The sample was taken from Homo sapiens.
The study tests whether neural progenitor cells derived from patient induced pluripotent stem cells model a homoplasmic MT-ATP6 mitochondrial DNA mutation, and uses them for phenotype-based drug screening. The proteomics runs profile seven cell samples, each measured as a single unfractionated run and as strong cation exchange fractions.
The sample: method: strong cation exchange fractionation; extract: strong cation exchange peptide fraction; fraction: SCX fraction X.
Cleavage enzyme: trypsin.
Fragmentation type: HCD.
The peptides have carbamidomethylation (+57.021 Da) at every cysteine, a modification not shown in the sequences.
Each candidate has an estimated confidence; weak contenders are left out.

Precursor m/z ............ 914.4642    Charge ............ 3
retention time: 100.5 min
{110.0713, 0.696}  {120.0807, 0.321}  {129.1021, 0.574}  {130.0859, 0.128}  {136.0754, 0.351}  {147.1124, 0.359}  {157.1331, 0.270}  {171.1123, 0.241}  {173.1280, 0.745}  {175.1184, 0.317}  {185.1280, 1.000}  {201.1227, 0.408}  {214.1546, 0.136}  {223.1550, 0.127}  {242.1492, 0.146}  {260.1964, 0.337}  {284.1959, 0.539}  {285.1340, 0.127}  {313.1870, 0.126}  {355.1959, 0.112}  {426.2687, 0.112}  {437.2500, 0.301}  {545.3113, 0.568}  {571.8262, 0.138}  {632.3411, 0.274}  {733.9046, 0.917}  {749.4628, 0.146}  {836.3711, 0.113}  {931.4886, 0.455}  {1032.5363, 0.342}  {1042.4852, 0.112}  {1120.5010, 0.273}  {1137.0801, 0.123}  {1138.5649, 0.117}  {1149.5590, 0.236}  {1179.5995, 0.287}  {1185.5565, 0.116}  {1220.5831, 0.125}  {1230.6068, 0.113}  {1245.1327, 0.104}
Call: IAVAAQNCYKVTNGAFTGEISPGMIK isolated at M+1
Est. probability: 0.85
Next best: another sequence or form 0.15
Elemental formula: C120H194N32O37S2
Monoisotopic mass: 2739.3724 Da
Share of listed intensity explained: 65%
Taxon: Homo sapiens
Order not shown by the fragments: I1-A2, Q6-A15, G18-I20, P22-M24
Labelled peaks: 120.0807 is imm(F) | 129.1021 is y_1-H2O | 130.0859 is y_1-NH3 | 136.0754 is imm(Y) | 147.1124 is y_1 | 157.1331 is a_2 | 171.1123 is internal AV | 173.1280 is internal VT-CO | 185.1280 is b_2 | 201.1227 is internal VT | 242.1492 is internal AVA | 260.1964 is y_2 | 284.1959 is b_3 | 313.1870 is internal AVAA | 355.1959 is internal ISPG | 426.2687 is b_5 | 545.3113 is y_5 | 632.3411 is y_6 | 931.4886 is y_9 | 1032.5363 is y_10 | 1179.5995 is y_11 | 1220.5831 is y_23-NH3++